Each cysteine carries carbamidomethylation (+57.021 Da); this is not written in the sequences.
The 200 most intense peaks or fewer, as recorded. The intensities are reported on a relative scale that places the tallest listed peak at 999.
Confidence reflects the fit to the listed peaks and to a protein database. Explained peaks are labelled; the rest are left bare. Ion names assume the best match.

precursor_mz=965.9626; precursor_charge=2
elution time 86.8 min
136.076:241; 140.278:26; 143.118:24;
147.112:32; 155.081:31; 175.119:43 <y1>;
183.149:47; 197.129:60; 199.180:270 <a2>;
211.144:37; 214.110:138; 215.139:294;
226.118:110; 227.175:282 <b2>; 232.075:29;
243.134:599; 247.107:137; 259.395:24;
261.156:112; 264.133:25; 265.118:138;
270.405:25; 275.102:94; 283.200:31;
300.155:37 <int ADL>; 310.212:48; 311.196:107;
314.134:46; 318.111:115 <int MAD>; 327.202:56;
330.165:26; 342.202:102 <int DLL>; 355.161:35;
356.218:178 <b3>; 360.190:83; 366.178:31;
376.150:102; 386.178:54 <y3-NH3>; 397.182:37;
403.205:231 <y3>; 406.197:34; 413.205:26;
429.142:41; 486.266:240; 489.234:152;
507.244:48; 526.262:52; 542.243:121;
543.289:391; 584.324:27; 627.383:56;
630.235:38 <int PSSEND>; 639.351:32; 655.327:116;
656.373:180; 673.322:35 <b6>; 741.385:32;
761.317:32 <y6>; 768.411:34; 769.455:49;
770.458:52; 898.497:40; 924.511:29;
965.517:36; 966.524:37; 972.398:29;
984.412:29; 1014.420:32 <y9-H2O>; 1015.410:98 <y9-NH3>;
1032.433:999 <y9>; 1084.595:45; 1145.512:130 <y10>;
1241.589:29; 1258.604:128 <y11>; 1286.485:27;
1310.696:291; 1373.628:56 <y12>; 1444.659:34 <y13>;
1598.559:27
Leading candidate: LLEMADLLPSSENDNNR, probability 0.99
Chemical formula: C79H131N23O31S | Matched intensity: 36% | Cleavages seen: 10 of 16 | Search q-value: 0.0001 | Protein: Transcriptional regulator CRZ1 (CRZ1, P53968) | Residues: 444-460 | Protein's organism: Saccharomyces cerevisiae | Order not shown by the fragments: P9-S11, E12-D14

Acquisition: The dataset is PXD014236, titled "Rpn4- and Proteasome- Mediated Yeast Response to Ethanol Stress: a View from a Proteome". Organism: Saccharomyces cerevisiae. Baker's yeast strains (wild type, RPN4 deletion, and reduced-proteasome PRE1 promoter mutant) were exposed briefly to ethanol. The proteomes were compared to see how the ubiquitin-proteasome system and Rpn4 shape the ethanol stress response. Digest: trypsin. MS instrument: Q Exactive HF.